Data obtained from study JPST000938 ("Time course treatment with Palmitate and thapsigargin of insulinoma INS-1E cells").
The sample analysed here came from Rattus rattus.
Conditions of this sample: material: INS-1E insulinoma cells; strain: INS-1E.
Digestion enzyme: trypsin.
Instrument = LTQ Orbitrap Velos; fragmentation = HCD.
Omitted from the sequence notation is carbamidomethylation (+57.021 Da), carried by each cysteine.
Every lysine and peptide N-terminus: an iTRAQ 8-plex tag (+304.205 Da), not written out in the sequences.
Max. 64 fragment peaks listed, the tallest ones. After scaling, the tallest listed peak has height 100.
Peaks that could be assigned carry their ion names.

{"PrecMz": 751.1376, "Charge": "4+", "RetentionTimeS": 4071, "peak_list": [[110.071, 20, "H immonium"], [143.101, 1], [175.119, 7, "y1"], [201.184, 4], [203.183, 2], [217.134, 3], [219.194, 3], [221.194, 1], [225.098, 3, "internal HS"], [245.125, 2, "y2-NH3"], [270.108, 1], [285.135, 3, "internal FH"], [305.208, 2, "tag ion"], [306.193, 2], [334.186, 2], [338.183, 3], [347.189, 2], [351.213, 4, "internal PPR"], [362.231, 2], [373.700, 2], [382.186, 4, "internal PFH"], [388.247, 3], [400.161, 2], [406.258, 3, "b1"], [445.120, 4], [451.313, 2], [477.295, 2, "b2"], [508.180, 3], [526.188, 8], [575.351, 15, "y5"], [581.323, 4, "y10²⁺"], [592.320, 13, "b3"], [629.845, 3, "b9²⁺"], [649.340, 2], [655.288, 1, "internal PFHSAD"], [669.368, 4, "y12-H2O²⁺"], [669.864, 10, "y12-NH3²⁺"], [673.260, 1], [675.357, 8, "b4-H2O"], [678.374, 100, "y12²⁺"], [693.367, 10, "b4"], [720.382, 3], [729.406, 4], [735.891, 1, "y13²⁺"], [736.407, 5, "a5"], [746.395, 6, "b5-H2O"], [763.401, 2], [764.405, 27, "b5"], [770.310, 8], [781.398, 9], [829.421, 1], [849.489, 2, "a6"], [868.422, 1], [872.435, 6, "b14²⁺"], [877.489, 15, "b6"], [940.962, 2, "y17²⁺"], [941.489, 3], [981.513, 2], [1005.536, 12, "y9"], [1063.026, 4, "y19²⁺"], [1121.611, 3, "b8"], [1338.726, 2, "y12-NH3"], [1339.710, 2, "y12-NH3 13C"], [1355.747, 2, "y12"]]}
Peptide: TADTAIPFHSADDPPRPAFDSLLSR - 0.99
PTMs: only the fixed ones
Monoisotopic mass: 3000.5248 Da
Mass error: -1.2 ppm
Intensity explained: 78%
Backbone bonds with an ion: 15 of 24
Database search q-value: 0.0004
Observed mass: 3000.521 Da
Order not fixed by the main ion series: P7-F8, S10-D12, P17-D20, S21-S24